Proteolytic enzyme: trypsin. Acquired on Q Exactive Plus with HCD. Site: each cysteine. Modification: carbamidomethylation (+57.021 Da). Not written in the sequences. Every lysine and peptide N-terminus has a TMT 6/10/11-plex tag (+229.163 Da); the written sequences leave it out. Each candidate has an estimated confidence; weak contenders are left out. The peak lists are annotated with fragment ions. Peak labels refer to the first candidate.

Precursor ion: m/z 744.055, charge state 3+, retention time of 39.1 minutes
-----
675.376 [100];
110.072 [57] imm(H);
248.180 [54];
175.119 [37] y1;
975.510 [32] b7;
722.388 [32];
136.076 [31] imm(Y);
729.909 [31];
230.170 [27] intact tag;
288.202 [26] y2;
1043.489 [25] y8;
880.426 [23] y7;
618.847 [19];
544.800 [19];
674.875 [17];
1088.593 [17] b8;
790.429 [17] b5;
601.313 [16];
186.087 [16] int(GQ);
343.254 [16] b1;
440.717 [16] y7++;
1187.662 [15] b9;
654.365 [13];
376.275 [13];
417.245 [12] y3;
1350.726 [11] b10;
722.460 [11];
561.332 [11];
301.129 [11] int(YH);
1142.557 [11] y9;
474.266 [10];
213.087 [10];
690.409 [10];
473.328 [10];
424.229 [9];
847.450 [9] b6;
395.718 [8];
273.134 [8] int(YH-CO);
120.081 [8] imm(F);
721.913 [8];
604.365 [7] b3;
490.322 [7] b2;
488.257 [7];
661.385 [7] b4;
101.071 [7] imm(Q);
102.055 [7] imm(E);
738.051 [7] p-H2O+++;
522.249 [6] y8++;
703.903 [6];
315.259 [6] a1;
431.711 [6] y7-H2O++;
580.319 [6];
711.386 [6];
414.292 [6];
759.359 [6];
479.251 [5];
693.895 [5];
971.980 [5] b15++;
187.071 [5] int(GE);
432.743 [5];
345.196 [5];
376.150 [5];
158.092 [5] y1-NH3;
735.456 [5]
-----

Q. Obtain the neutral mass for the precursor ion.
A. 2229.143 Da [(m/z − 1.00728) × 3].

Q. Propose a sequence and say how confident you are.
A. LFNGEGQLVYHPNDELR
Match confidence: 0.99

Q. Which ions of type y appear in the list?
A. y1, y2, y3, y7, y8 and y9.

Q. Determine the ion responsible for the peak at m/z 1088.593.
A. The peak at m/z 1088.593 is the ion b8, which here means the first 8 residues (LFNGEGQL), charge 1+.

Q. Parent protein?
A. HAMP domain-containing protein (E8L03_19785, A0ABX6NLB8), residues 242 to 258 (not unique: other genes encoding it, 1).

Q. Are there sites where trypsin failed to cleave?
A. No.